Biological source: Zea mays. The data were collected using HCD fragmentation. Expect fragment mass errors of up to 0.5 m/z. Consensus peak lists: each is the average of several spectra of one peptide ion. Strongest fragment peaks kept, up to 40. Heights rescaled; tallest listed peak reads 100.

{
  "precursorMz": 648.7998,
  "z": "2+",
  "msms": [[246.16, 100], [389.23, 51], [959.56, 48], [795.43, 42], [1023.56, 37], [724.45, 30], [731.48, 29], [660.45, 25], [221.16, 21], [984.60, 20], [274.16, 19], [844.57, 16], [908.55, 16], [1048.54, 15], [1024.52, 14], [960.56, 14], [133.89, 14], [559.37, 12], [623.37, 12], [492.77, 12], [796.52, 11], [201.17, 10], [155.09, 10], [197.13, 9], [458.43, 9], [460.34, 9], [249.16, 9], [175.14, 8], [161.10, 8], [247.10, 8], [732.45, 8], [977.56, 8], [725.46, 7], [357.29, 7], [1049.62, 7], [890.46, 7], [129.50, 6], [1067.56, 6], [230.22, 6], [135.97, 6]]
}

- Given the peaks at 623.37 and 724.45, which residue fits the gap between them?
  A difference of 101.08 is observed; it matches threonine (T), residue mass 101.05.

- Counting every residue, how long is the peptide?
  It contains 11 residues.

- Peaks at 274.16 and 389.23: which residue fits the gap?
  For a gap of 115.07, the match is aspartate (D), with residue mass 115.03.

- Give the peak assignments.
  175.14,y1
623.37,y5
724.45,y6
795.43,y7
908.55,y8
1023.56,y9
274.16,b2
389.23,b3
890.46,y8-18
246.16,a2
725.46,y6 iso1
796.52,y7 iso1
1024.52,y9 iso1

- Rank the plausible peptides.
  C(+57.02)IDLATSDM(+15.99)VR, 99%

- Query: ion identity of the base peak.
  m/z: 246.16 | Ion: a2 | Description: the first 2 residues (CI), charge 1+, minus CO

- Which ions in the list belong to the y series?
  y1, y5, y6, y7, y8 and y9.

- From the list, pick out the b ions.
  b2 and b3.

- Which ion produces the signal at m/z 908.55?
  m/z: 908.55 | Ion: y8 | Description: the last 8 residues (LATSDMVR), charge 1+